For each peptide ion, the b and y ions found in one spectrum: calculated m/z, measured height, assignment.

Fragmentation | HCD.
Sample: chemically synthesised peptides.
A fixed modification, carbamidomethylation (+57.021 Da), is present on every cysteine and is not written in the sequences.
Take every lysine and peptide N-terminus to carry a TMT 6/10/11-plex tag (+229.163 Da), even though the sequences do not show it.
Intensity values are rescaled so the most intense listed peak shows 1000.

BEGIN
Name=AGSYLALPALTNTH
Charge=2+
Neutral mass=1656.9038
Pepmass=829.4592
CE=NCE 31
905.53 <1000> (b7)
792.45 <660> (b6)
156.08 <570> (y1)
257.12 <260> (y2)
753.39 <260> (y7)
721.41 <230> (b5)
472.22 <190> (y4)
1073.62 <150> (b9)
371.17 <140> (y3)
608.32 <110> (b4)
1186.70 <100> (b10)
585.30 <80> (y5)
301.21 <50> (b1)
445.26 <50> (b3)
1287.75 <50> (b11)
1401.79 <50> (b12)
1502.84 <50> (b13)
866.47 <40> (y8)
358.23 <20> (b2)
656.34 <20> (y6)
937.51 <20> (y9)
1002.58 <10> (b8)
END

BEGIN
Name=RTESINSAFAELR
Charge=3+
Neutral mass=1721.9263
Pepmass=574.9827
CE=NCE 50
175.12 <1000> (y1)
288.20 <810> (y2)
465.76 <420> (b6²⁺)
308.68 <330> (b3²⁺)
352.20 <260> (b4²⁺)
509.28 <250> (b7²⁺)
488.28 <200> (y4)
635.35 <190> (y5)
616.36 <120> (b3)
703.39 <120> (b4)
706.39 <110> (y6)
193.64 <100> (b1²⁺)
417.25 <100> (y3)
544.80 <100> (b8²⁺)
793.42 <90> (y7)
386.27 <80> (b1)
408.74 <80> (b5²⁺)
930.52 <80> (b6)
907.46 <70> (y8)
816.48 <60> (b5)
1017.55 <60> (b7)
618.33 <50> (b9²⁺)
244.16 <40> (b2²⁺)
1088.59 <40> (b8)
487.32 <30> (b2)
1107.58 <10> (y10)
END

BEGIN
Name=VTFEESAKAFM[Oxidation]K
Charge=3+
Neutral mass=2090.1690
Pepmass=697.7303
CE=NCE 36
329.24 <1000> (b1)
675.89 <597> (b8²⁺)
376.28 <564> (y1)
835.44 <564> (b5)
711.41 <532> (b9²⁺)
706.40 <436> (b4)
430.29 <403> (b2)
693.40 <387> (y8²⁺)
784.94 <290> (b10²⁺)
670.38 <242> (y3)
577.35 <210> (b3)
993.51 <210> (b7)
922.47 <177> (b6)
1715.91 <177> (b11)
858.46 <161> (b11²⁺)
881.98 <161> (y11²⁺)
1385.79 <129> (y8)
523.31 <81> (y2)
628.88 <81> (y7²⁺)
741.42 <81> (y4)
549.84 <48> (y5²⁺)
END

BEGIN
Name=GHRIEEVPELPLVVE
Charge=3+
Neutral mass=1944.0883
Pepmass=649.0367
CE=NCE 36
695.39 <1000> (b10²⁺)
638.85 <690> (b9²⁺)
800.46 <300> (b12²⁺)
743.91 <260> (b11²⁺)
247.13 <200> (y2)
148.06 <120> (y1)
525.80 <110> (b7²⁺)
476.26 <40> (b6²⁺)
1050.59 <40> (b7)
574.32 <30> (b8²⁺)
849.99 <30> (b13²⁺)
1276.68 <30> (b9)
1389.77 <30> (b10)
411.74 <10> (b5²⁺)
556.33 <10> (y5)
951.52 <10> (b6)
END

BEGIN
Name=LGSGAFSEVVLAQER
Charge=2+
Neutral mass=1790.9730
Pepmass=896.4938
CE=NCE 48
175.12 <1000> (y1)
615.37 <940> (b5)
978.51 <700> (b8)
343.25 <550> (b1)
544.33 <510> (b4)
762.43 <450> (b6)
849.47 <350> (b7)
400.28 <310> (b2)
487.31 <270> (b3)
503.26 <170> (y4)
1077.58 <160> (b9)
304.16 <150> (y2)
814.48 <140> (y7)
432.22 <90> (y3)
715.41 <70> (y6)
1177.62 <50> (y10)
1030.55 <40> (y9)
1305.68 <30> (y12)
1449.73 <30> (y14)
END

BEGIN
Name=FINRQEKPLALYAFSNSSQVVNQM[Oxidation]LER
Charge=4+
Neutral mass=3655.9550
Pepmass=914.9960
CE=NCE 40
828.50 <1000> (b10²⁺)
644.72 <790> (b12³⁺)
966.58 <790> (b12²⁺)
885.05 <770> (b11²⁺)
668.40 <640> (b13³⁺)
1002.10 <640> (b13²⁺)
792.98 <480> (b9²⁺)
590.37 <450> (b11³⁺)
175.12 <440> (y1)
842.47 <340> (b18³⁺)
905.45 <330> (y7)
552.67 <310> (b10³⁺)
687.92 <260> (b7²⁺)
784.45 <230> (b16³⁺)
1017.57 <190> (b6)
1004.52 <180> (y8)
1075.63 <150> (b14²⁺)
717.42 <140> (b14³⁺)
746.43 <140> (b15³⁺)
417.25 <120> (y3)
1176.17 <120> (b16²⁺)
528.99 <110> (b9³⁺)
1219.68 <110> (b17²⁺)
304.16 <100> (y2)
1132.58 <90> (y9)
377.24 <80> (b1)
509.29 <80> (b6²⁺)
736.44 <80> (b8²⁺)
1119.15 <80> (b15²⁺)
564.28 <70> (y4)
692.34 <60> (y5)
813.46 <60> (b17³⁺)
380.74 <50> (b4²⁺)
1374.83 <50> (b7)
760.47 <40> (b4)
490.32 <30> (b2)
604.37 <20> (b3)
END

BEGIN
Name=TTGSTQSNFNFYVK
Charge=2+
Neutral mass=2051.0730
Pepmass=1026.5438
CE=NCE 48
376.28 <1000> (y1)
331.22 <840> (b1)
576.32 <650> (b4)
489.29 <540> (b3)
432.27 <480> (b2)
475.34 <340> (y2)
677.37 <310> (b5)
805.43 <270> (b6)
1006.50 <230> (b8)
638.41 <130> (y3)
892.46 <120> (b7)
END

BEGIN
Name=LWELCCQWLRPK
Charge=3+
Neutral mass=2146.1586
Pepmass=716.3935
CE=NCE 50
343.25 <1000> (b1)
473.33 <990> (y2)
658.38 <870> (b3)
529.33 <400> (b2)
376.28 <390> (y1)
771.46 <270> (b4)
931.49 <70> (b5)
629.43 <40> (y3)
1219.58 <40> (b7)
742.51 <30> (y4)
928.59 <30> (y5)
1056.65 <20> (y6)
1091.52 <20> (b6)
1216.68 <20> (y7)
END